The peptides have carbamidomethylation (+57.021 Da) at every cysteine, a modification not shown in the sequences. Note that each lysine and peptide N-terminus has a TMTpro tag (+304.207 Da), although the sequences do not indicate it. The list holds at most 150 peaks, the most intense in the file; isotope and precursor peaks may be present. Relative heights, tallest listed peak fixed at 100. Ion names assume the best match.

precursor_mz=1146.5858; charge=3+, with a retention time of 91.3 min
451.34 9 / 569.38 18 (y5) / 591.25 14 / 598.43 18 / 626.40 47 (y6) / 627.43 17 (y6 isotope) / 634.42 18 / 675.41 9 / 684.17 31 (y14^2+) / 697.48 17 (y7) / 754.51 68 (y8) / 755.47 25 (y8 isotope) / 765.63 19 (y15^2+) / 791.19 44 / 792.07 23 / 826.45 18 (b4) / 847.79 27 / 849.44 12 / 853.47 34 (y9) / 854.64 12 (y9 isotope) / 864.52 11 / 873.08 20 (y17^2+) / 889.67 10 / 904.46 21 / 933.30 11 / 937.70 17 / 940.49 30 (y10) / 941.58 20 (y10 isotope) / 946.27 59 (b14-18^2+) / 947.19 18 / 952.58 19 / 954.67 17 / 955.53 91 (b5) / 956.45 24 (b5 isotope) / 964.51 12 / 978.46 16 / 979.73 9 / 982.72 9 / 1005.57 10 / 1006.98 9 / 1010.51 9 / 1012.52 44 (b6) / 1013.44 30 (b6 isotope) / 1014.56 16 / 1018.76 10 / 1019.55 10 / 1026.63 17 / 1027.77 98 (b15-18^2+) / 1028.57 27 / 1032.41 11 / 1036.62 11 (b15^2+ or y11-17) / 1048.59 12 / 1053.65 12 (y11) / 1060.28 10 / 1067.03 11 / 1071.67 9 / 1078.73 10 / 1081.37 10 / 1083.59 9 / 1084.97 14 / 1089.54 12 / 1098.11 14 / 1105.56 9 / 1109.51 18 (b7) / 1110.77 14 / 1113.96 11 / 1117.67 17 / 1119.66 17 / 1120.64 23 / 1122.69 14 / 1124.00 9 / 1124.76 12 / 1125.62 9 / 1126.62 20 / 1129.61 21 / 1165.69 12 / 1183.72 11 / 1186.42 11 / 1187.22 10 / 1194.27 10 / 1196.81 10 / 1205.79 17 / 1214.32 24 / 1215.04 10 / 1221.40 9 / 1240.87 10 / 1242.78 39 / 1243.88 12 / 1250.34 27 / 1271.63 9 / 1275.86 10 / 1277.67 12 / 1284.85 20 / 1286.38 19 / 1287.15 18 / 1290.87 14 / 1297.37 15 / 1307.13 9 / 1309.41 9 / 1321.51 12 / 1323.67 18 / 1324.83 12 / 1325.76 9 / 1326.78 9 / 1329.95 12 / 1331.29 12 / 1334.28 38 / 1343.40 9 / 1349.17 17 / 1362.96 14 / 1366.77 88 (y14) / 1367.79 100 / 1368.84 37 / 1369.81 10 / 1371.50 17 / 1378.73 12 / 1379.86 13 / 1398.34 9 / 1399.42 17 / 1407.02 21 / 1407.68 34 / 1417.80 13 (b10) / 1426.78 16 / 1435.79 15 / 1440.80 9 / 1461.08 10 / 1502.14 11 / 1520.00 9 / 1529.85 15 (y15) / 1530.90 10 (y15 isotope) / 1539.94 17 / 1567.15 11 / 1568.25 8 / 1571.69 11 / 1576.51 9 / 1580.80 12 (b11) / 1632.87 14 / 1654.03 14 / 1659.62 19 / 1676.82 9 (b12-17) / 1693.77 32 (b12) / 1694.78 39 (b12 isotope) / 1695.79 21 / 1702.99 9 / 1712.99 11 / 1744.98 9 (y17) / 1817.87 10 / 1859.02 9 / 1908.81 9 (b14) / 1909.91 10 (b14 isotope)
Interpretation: MDQFEGPPPNYINTYPTDLSVGAGPAILR
Confidence in the match: near certain
Modifications: only the fixed ones | Elemental formula: C149[13C]7H238N36[15N]2O47S | Calculated monoisotopic mass: 3436.7298 Da | Precursor error: +1.7 ppm | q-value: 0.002 | Source protein: DmX-like protein 2 (DMXL2, Q8TDJ6) | Protein positions: 2561-2589 | Precursor neutral mass: 3436.736 Da | Stretches of unproven order: M1-F4, P8-N10, N13-T14, P16-D18, P25-R29

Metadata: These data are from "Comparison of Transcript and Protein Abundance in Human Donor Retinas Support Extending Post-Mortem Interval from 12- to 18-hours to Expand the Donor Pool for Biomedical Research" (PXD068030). Taxonomy: Homo sapiens. Experimental condition: material: retina (macular punch inferior to fovea); mixed in multiplex: post-mortem interval 12 h and 18 h, 7 donors; fraction: high pH fraction 26% acetonitrile. Proteins were cut into peptides with trypsin. Measured on Orbitrap Eclipse (CID). Fragments were measured at unit resolution, so match them within 0.5 m/z.